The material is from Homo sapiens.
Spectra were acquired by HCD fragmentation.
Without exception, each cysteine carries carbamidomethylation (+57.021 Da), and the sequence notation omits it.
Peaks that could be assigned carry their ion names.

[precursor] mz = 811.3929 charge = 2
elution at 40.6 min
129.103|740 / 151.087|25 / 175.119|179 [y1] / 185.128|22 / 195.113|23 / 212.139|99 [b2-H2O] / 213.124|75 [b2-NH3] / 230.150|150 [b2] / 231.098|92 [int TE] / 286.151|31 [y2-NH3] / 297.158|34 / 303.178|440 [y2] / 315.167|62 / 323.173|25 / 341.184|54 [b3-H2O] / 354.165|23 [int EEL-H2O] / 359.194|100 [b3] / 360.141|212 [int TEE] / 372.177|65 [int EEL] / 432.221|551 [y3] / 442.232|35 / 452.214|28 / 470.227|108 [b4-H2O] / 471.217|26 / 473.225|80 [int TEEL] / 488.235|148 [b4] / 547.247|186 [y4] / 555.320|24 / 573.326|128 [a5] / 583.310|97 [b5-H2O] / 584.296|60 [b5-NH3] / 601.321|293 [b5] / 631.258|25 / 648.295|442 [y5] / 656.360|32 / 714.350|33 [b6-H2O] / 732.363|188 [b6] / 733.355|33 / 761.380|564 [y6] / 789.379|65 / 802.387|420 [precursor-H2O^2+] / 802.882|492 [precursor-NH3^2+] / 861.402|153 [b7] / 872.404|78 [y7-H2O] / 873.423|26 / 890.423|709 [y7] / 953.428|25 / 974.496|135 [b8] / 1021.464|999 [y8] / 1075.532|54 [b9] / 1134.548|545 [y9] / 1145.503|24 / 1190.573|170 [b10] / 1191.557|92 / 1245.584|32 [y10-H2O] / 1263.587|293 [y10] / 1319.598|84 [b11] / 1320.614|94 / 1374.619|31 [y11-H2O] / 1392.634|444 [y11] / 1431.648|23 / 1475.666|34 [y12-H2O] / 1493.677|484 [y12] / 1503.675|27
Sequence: KTEELMELTDEQR, probability 99%
Calculated monoisotopic mass: 1620.7665 Da; Mass error: +2.9 ppm; Matched intensity: 86%; Protein's organism: Homo sapiens; Neutral mass: 1620.771 Da